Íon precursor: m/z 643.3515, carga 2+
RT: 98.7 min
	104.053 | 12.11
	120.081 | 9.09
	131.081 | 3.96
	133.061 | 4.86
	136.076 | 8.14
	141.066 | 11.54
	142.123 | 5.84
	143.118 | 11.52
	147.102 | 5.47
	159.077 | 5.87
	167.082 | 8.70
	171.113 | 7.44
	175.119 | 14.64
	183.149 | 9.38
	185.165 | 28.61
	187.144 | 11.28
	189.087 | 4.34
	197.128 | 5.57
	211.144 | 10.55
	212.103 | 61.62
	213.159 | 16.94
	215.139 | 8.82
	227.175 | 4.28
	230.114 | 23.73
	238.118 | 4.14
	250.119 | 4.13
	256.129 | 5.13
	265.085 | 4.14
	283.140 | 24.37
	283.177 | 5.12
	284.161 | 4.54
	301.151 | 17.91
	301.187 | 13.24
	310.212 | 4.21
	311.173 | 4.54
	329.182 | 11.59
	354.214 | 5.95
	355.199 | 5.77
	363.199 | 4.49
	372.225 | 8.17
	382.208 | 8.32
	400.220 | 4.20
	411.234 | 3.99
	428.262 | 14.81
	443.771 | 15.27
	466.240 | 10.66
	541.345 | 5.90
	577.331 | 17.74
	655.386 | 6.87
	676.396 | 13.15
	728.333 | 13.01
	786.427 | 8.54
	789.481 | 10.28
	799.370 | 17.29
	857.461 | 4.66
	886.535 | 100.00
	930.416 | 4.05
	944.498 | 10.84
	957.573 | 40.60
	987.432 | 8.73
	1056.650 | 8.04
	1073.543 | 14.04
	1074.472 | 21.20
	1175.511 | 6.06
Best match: VLESAMNLPGVR (0.99)
Formula: C55H96N16O17S
Calculated mass: 1284.6860 Da
Precursor mass error: +1.9 ppm
Explained intensity: 20%
Residues the ladder does not order: V1-L2, P9-V11
Fragment assignments: 104.053 = Imm-M; 175.119 = y(1); 185.165 = a(2); 213.159 = b(2); 411.234 = y(4)-17; 428.262 = y(4); 541.345 = y(5); 655.386 = y(6); 728.333 = b(7)-17; 786.427 = y(7); 857.461 = y(8); 944.498 = y(9); 1073.543 = y(10)
Probably mixed in: GTAVAPLVTLSTR/2 at m/z 643.38, with 159.077 = b(2); 230.114 = b(3); 329.182 = b(4); 363.199 = y(3); 400.220 = b(5); 577.331 = y(5); 676.396 = y(6); 789.481 = y(7); 886.535 = y(8); 957.573 = y(9)

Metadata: The sample analysed here came from Chlamydomonas reinhardtii. Sample conditions: strain: 21gr (CC-1690, mt+); genotype: wild type; material: cilia. Digestion protease: trypsin. These are HCD spectra acquired on Q Exactive HF.